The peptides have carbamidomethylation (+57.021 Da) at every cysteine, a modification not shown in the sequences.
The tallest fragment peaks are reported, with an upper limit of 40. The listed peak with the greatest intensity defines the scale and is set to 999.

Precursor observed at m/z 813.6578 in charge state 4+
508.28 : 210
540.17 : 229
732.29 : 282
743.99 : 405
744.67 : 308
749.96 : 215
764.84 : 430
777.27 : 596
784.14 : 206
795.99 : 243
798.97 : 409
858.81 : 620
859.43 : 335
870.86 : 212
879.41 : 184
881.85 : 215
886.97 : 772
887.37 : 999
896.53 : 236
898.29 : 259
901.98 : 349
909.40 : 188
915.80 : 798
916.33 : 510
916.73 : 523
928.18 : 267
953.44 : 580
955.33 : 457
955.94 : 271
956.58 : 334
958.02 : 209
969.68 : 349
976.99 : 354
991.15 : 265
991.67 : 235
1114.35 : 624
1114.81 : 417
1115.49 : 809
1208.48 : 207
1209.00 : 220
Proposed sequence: AGEHIGICSVCSAHPLVIEAALAFDRNSTR
Conf.: high
Formula: C138H223N43O44S2 | Calculated monoisotopic mass: 3250.5976 Da | Precursor mass error: +1.4 ppm | Intensity explained: 33% | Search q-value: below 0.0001 | Order not fixed by the main ion series: A1-H4, C8-V10, C11-S12, P15-V17, I18-R30
Labelled peaks:
b5 508.28
y13 2+ 732.29
y23 3+ 858.81
y16 2+ 887.37
y24 3+ 896.53
y25 3+ 915.80
y26 3+ 953.44
y17 2+ 955.33
y18 2+ 991.15
y20 2+ 1114.35

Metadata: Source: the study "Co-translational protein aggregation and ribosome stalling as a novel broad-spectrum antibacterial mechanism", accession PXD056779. The origin of the sample is Escherichia coli. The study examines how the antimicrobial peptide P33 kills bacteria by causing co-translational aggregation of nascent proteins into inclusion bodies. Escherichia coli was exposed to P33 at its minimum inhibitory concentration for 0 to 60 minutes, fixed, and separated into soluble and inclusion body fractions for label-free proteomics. The sample: material: cells. Protease for the digest: trypsin. Instrument = LTQ Orbitrap Elite. Fragments were measured at unit resolution, so match them within 0.5 m/z.